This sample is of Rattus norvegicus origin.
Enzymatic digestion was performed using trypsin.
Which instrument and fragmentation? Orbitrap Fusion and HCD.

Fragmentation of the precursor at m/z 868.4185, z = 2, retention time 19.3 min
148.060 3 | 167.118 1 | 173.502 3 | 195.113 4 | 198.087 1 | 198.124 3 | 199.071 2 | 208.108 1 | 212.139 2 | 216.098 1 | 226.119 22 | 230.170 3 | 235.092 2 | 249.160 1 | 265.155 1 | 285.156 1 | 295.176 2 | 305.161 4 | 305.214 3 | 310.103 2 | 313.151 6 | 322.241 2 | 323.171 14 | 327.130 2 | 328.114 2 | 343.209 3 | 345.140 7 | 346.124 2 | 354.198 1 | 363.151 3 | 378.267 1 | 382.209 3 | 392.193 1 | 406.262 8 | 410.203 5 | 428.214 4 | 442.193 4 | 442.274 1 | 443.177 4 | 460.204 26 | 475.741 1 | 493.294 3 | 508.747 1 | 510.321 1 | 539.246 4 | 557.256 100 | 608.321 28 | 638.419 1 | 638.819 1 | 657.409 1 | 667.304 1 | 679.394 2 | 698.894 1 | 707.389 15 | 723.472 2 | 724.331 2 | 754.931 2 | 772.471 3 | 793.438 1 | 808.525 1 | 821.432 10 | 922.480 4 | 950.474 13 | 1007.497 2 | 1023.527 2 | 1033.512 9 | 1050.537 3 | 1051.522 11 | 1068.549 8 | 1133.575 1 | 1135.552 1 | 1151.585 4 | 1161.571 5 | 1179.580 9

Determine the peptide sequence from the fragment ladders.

Neutral mass 1734.822 Da (precursor m/z 868.4185, 2+).

With water plus a proton (19.018) as the starting point, the y ladder from the C-terminus reads:
y1 148.060: +129.042 = E
y2 235.092: +87.032 = S
y3 363.151: +128.059 = Q
y4 460.204: +97.053 = P
y5 557.256: +97.052 = P
What remains between the final y ion and the whole peptide (MH+)? 1178.57 = a stretch that the mass alone does not identify

The b-ion series, read from the N-terminus, with a start of 1.007 (one proton):
b1 406.262: +405.255 = T with the terminal +304.21
b2 493.294: +87.032 = S
b3 608.321: +115.027 = D
b4 707.389: +99.068 = V
b5 821.432: +114.043 = N
b6 950.474: +129.042 = E
b7 1051.522: +101.048 = T
b8 1179.580: +128.058 = Q

The peptide matched here is (+304.21)-TSDVNETQPPQSE; its mass is calculated as 1734.823 Da.

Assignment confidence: confident, 99%
Peak identities:
148.060,y1
235.092,y2
363.151,y3
460.204,y4
557.256,y5
406.262,b1
493.294,b2
608.321,b3
707.389,b4
821.432,b5
950.474,b6
1051.522,b7
1179.580,b8
345.140,y3-H2O
346.124,y3-NH3
442.193,y4-H2O
443.177,y4-NH3
539.246,y5-H2O
667.304,y6-H2O
1033.512,b7-H2O
1161.571,b8-H2O
378.267,a1
679.394,a4
793.438,a5
922.480,a6
1023.527,a7
1151.585,a8
167.118,internal-PP-CO
195.113,internal-PP
198.087,internal-QS-H2O
198.124,internal-QP-CO
216.098,internal-QS
226.119,internal-QP
313.151,internal-PQS
323.171,internal-QPP
410.203,internal-PPQS
305.214,whole tag